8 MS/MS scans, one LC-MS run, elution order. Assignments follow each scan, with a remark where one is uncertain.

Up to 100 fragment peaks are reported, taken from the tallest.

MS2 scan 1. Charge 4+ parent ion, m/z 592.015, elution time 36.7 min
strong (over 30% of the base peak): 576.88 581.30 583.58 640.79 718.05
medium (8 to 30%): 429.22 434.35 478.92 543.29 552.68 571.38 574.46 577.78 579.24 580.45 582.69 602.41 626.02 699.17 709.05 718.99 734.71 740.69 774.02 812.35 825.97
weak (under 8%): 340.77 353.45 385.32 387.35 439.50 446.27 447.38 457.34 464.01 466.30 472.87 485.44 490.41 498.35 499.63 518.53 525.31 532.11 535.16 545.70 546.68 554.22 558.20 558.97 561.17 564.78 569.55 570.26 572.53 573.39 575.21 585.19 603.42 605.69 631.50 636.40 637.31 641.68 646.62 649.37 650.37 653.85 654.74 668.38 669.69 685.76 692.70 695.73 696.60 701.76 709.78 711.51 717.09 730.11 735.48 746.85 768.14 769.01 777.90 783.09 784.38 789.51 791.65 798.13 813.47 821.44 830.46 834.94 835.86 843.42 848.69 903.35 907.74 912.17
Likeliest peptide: unassigned

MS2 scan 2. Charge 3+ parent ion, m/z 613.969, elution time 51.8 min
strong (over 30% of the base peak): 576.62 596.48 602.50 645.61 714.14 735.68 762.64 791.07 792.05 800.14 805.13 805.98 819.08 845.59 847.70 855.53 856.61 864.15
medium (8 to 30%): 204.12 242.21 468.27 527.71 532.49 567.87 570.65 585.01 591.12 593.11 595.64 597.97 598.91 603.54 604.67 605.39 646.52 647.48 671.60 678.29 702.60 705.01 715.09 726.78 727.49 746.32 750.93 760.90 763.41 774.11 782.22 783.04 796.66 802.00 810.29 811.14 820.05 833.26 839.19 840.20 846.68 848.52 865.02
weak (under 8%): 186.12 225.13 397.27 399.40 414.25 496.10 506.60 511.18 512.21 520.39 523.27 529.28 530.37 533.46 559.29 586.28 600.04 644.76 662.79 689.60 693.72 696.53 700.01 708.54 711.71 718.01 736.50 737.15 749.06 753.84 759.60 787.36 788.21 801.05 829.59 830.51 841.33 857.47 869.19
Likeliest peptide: IQEQFLQPEGFAPIGK with a calcium ion in place of two protons (+37.947 Da); the site is not settled (high)
Annotated peaks: 204.12 -> y(2), 225.13 -> b(2)-17, 242.21 -> b(2), 397.27 -> y(4)-17, 414.25 -> y(4), 468.27 -> y(5)-17 or y(9)-18(2+), 576.62 -> b(9)(2+), 597.97 -> y(11)(2+), 604.67 -> b(10)(2+), 671.60 -> y(12)(2+), 678.29 -> b(11)(2+), 705.01 -> b(12)-18(2+), 714.14 -> b(12)(2+), 735.68 -> y(13)(2+), 762.64 -> b(13)(2+), 800.14 -> y(14)(2+), 819.08 -> b(14)(2+), 847.70 -> b(15)(2+), 864.15 -> y(15)(2+)

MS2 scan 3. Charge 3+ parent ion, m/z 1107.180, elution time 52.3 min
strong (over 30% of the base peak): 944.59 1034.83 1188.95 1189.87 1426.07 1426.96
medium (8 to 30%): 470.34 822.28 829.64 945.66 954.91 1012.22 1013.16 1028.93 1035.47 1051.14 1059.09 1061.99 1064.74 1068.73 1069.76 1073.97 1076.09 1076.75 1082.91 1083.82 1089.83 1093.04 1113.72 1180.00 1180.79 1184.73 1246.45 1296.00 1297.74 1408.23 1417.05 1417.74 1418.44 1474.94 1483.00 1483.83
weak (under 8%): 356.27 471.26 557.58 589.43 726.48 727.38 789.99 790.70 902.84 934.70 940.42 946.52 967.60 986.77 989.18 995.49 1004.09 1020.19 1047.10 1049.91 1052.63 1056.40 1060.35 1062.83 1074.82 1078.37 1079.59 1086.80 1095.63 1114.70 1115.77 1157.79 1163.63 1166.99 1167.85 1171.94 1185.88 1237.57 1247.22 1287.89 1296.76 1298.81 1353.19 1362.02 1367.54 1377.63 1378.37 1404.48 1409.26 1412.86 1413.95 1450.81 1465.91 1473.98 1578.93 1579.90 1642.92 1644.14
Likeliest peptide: FAHNPYVDPDGVEVTEVDIAPFNTHEQIK and a potassium ion in place of a proton (+37.956 Da), position not fixed by the fragments (low)
Annotated peaks: 356.27 -> b(3), 470.34 -> b(4), 471.26 -> b(4) isotope, 789.99 -> b(14)(2+), 829.64 -> b(7), 944.59 -> b(8), 945.66 -> b(8) isotope, 954.91 -> b(17)(2+), 1012.22 -> b(18)(2+), 1034.83 -> y(27)(3+), 1068.73 -> b(19)(2+), 1082.91 -> y(19)(2+), 1113.72 -> y(9), 1114.70 -> y(9) isotope, 1184.73 -> y(10), 1185.88 -> y(10) isotope, 1188.95 -> y(21)(2+), 1246.45 -> y(22)(2+), 1296.00 -> y(23)(2+), 1297.74 -> y(11), 1298.81 -> y(11) isotope, 1412.86 -> y(12), 1413.95 -> y(12) isotope, 1426.07 -> y(25)(2+), 1483.00 -> y(26)(2+)

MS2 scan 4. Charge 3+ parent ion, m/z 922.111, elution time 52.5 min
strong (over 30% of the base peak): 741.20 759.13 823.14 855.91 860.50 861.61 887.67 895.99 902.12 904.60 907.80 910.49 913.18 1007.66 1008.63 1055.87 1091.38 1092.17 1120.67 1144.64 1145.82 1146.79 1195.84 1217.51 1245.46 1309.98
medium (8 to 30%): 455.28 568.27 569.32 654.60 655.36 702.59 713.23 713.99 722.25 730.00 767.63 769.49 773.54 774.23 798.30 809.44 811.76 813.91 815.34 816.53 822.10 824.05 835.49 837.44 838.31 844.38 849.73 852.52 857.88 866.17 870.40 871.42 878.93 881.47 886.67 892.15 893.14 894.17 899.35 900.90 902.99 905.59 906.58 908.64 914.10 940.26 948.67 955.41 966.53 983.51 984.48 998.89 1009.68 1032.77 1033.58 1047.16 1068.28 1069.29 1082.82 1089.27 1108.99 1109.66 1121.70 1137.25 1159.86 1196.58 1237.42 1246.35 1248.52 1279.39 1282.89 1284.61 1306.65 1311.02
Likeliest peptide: SIMDHANTPTSEPLQSFANINVVEK, carrying a sodium ion in place of a proton (+21.982 Da) at an undetermined site (high)
Annotated peaks: 655.36 -> b(6), 702.59 -> b(13)(2+), 730.00 -> y(13)(2+), 759.13 -> b(14)(2+), 815.34 -> y(7), 816.53 -> y(7) isotope, 823.14 -> b(15)(2+), 870.40 -> b(8), 886.67 -> y(8), 940.26 -> b(17)(2+), 1032.77 -> b(19)(2+), 1055.87 -> y(19)(2+), 1089.27 -> b(20)(2+), 1091.38 -> y(20)(2+), 1120.67 -> y(10), 1121.70 -> y(10) isotope, 1159.86 -> y(21)(2+), 1195.84 -> b(22)(2+), 1217.51 -> y(22)(2+), 1245.46 -> b(23)(2+), 1248.52 -> y(11), 1282.89 -> y(23)(2+), 1306.65 -> b(12), 1309.98 -> b(24)(2+)

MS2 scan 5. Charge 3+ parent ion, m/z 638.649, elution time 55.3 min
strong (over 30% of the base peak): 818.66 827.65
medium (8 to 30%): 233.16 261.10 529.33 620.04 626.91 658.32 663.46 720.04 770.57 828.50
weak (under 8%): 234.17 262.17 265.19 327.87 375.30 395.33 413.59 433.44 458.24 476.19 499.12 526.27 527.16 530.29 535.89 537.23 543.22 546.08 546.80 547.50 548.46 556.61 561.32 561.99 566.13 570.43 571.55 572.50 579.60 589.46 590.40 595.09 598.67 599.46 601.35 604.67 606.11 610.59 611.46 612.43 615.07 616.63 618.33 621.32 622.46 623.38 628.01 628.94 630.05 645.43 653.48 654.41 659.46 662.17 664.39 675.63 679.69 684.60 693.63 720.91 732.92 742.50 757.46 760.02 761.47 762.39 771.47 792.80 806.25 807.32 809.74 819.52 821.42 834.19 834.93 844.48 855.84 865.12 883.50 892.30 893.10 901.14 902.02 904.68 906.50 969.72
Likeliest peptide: unassigned

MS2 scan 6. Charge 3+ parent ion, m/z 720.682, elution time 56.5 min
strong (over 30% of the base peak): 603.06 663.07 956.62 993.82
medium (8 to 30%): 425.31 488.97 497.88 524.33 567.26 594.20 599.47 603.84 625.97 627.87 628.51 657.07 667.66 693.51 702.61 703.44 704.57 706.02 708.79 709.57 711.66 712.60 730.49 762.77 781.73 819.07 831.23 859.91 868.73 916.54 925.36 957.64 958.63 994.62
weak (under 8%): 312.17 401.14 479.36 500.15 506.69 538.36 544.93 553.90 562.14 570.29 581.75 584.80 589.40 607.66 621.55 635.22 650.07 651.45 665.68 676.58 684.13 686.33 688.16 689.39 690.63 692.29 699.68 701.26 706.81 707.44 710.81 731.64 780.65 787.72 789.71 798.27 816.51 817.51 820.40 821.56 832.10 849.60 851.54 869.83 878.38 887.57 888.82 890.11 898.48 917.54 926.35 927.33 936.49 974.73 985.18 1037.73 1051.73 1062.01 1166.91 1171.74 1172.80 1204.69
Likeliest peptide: SSHLVLTLAEDPEMVLPDR, carrying a calcium ion in place of two protons (+37.947 Da) at an undetermined site (high)
Annotated peaks: 312.17 -> b(3), 425.31 -> b(4), 500.15 -> y(4), 524.33 -> b(5), 599.47 -> y(5), 603.06 -> b(11)(2+), 663.07 -> y(17)(3+), 711.66 -> y(12)(2+), 730.49 -> y(6), 762.77 -> y(13)(2+), 781.73 -> b(14)(2+), 819.07 -> y(14)(2+), 831.23 -> b(15)(2+), 851.54 -> b(8), 868.73 -> y(15)(2+), 925.36 -> y(16)(2+), 956.62 -> y(8), 957.64 -> y(8) isotope, 993.82 -> y(17)(2+) or b(18)(2+), 1204.69 -> b(11)

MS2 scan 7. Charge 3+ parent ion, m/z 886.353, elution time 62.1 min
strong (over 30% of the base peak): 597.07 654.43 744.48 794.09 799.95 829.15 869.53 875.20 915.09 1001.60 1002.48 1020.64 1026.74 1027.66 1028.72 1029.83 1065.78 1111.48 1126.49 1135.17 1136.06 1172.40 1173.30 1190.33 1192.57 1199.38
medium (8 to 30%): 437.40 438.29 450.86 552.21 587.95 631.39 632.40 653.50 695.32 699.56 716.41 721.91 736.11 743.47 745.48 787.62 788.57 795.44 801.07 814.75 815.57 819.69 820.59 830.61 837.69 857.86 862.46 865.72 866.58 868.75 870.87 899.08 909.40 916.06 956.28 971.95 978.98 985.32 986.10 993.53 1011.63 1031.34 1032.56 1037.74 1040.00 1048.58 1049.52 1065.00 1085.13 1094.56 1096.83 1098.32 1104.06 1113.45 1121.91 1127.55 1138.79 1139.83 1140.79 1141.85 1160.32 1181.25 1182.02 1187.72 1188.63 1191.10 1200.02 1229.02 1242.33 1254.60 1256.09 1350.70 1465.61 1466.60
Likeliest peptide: FLQTEQDYEDYWGDNYDVYR + a calcium ion in place of two protons (+37.947 Da) (site open) (high)
Annotated peaks: 437.40 -> y(3), 552.21 -> y(4), 654.43 -> b(10)(2+), 736.11 -> b(11)(2+), 829.15 -> b(12)(2+), 915.09 -> b(14)(2+), 956.28 -> y(14)(2+), 971.95 -> b(15)(2+), 1001.60 -> y(8), 1002.48 -> y(8) isotope, 1135.17 -> y(17)(2+), 1187.72 -> y(9), 1188.63 -> y(9) isotope, 1192.57 -> b(9), 1199.38 -> y(18)(2+), 1242.33 -> b(19)(2+), 1350.70 -> y(10), 1465.61 -> y(11), 1466.60 -> y(11) isotope

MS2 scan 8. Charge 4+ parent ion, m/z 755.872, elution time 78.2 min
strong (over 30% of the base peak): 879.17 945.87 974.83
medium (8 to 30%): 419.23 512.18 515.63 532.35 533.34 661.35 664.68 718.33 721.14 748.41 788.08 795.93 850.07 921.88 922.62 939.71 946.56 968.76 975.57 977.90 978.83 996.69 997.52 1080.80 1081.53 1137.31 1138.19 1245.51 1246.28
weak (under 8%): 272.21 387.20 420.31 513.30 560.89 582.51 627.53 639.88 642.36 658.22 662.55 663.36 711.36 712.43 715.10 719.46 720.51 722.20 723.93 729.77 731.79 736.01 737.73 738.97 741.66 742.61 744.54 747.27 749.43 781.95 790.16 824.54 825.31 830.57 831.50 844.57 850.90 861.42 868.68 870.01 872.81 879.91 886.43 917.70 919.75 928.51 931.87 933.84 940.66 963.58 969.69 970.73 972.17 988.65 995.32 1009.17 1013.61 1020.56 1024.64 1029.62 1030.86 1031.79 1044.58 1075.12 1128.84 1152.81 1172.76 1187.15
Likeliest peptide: unidentified

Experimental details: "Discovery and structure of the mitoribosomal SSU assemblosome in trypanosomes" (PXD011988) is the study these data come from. Sample organism: Trypanosoma brucei brucei TREU927. Experimental condition: strain: TREU927; material: affinity-purified mitoribosomal small subunit assembly intermediate. Enzymatic digestion was performed using trypsin. The measurements were made on LTQ Orbitrap Elite. MS2 resolution: low (0.5 m/z tolerance).